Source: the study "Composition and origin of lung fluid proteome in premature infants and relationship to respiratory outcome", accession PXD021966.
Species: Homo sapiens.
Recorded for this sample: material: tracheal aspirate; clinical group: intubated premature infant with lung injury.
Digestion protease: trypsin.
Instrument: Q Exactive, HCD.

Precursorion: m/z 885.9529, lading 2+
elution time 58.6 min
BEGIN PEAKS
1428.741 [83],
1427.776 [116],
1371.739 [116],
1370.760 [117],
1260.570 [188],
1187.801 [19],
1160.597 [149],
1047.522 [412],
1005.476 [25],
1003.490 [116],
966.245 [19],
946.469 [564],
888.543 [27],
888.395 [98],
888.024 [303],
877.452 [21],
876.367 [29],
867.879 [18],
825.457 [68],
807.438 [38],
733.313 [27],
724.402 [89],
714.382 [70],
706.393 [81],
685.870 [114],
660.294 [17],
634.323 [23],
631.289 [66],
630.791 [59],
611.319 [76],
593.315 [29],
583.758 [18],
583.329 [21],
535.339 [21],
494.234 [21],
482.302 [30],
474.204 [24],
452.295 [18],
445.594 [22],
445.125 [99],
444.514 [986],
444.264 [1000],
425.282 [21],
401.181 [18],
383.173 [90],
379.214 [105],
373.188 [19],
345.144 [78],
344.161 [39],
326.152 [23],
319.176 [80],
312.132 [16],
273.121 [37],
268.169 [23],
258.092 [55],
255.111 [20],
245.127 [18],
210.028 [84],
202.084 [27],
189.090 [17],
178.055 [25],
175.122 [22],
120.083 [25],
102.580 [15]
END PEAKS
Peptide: SGGAAGPLLTPSQSLDGSR
Match probability: 99%
Mods: none; Calculated mass: 1769.8908 Da; Precursor mass error: +0.3 ppm; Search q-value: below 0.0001; Protein: BTB/POZ domain-containing protein KCTD12 (KCTD12, Q96CX2); Position in protein: 187-205; Termini: one end was not made by the enzyme
Annotation: 175.122 y1, 319.176 y3, 634.323 y6, 946.469 y9, 1047.522 y10, 1160.597 y11, 1370.760 y13, 685.870 y13^2, 1427.776 y14, 714.382 y14^2, 202.084 b3, 273.121 b4, 344.161 b5, 401.181 b6, 611.319 b8, 724.402 b9, 825.457 b10, 245.127 y2-17, 255.111 b4-18, 326.152 b5-18, 383.173 b6-18, 593.315 b8-18, 706.393 b9-18, 807.438 b10-18, 373.188 a6, 583.329 a8, 877.452 precursor-17^2, 268.169 internal-GPL, 425.282 internal-PLLT